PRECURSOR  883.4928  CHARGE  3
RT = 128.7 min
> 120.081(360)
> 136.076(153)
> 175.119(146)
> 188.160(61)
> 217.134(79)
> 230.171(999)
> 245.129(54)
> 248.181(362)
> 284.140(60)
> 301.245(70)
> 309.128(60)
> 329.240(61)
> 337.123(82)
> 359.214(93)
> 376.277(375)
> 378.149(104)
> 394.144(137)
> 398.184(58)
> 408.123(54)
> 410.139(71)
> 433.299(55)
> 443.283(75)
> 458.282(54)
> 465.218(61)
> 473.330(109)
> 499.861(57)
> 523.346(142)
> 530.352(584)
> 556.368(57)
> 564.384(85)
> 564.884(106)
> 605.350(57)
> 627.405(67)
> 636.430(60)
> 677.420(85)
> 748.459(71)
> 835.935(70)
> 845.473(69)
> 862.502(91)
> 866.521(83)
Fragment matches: 120.081 is immonium F, 230.171 is intact tag, 359.214 is b1, 376.277 is y1, 458.282 is b2, 523.346 is y2, 605.350 is b3, 636.430 is y3, 845.473 is b5-NH3, 862.502 is b5, 866.521 is y5
Candidate peptides:
1. [TMT6plex]-EVFTRFC[Carbamidomethyl]TGLTQIETLFK[TMT6plex]	0.90
Elemental formula: C116[13C]8H196N26[15N]2O33S | Calculated monoisotopic mass: 2647.4449 Da | Precursor error: +4.4 ppm | Share of listed intensity explained: 43% | Bond coverage: 8 of 17 | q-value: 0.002 | Taxon: Mus musculus | Precursor neutral mass: 2647.457 Da

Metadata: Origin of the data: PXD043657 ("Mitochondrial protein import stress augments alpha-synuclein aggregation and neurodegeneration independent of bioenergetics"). In terms of species, the sample is from Mus musculus. Sample details: material: spinal cord, Triton X-100 insoluble fraction; extract: 0.5% Triton X-100 insoluble fraction. Enzyme used for proteolysis: trypsin. Instrument used: Orbitrap Fusion Lumos.